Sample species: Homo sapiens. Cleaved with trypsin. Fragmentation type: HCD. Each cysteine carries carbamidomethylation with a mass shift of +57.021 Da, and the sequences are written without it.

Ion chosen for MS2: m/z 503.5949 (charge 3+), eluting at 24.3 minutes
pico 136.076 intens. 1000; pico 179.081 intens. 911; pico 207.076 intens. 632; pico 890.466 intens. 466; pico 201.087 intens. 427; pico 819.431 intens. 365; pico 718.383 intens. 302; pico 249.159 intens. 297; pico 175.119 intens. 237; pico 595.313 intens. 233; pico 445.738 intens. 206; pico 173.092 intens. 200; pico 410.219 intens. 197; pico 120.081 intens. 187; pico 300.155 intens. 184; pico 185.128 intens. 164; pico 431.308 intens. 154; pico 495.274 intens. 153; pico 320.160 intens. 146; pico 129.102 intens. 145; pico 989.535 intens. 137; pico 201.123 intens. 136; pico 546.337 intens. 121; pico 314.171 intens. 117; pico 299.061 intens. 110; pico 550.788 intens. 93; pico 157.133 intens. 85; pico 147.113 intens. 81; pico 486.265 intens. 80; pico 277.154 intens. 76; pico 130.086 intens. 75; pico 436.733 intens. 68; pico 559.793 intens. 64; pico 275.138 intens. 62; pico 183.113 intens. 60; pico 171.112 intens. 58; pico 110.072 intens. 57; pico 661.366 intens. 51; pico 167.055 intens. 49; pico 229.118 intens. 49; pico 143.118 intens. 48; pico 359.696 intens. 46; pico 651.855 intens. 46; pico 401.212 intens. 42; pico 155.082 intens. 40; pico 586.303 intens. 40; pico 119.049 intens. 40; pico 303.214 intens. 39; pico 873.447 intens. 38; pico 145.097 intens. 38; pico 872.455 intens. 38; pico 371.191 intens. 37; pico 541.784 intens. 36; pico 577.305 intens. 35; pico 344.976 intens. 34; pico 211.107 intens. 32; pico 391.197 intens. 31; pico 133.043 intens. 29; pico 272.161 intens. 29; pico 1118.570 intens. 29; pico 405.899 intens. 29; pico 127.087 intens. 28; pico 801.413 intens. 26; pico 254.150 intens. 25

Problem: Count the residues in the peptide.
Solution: The peptide is 13 residues long.

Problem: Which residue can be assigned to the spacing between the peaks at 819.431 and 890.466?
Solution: The difference is 71.035, which corresponds to alanine (A), residue mass 71.037.

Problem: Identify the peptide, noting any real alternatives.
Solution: {"(carb)-YLAEVATGDDKKR": 0.99}

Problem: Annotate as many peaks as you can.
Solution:
175.119,y1
303.214,y2
431.308,y3
546.337,y4
661.366,y5
718.383,y6
359.696,y6^2
819.431,y7
410.219,y7^2
890.466,y8
445.738,y8^2
989.535,y9
495.274,y9^2
1118.570,y10
559.793,y10^2
595.313,y11^2
651.855,y12^2
207.076,b1
320.160,b2
391.197,b3
801.413,y7-18
401.212,y7-18^2
872.455,y8-18
873.447,y8-17
436.733,y8-18^2
486.265,y9-18^2
550.788,y10-18^2
586.303,y11-18^2
179.081,a1
143.118,internal VA-28
145.097,internal AT-28
155.082,internal AT-18
157.133,internal LA-28
171.112,internal VA
173.092,internal AT
185.128,internal LA
201.087,internal AE
201.123,internal EV-28
211.107,internal EV-18
229.118,internal EV
254.150,internal VAT-18
272.161,internal VAT
300.155,internal AEV
314.171,internal LAE
371.191,internal AEVA
136.076,imm. Y

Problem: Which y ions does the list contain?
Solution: y1, y2, y3, y4, y5, y6, y7, y8, y9, y10, y11 and y12.

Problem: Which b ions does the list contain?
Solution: b1, b2 and b3.

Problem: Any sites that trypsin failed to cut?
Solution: The chain stayed uncut after K11 and K12, which makes 2.

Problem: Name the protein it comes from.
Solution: 14-3-3 protein sigma (SFN, P31947), residues 130 to 142.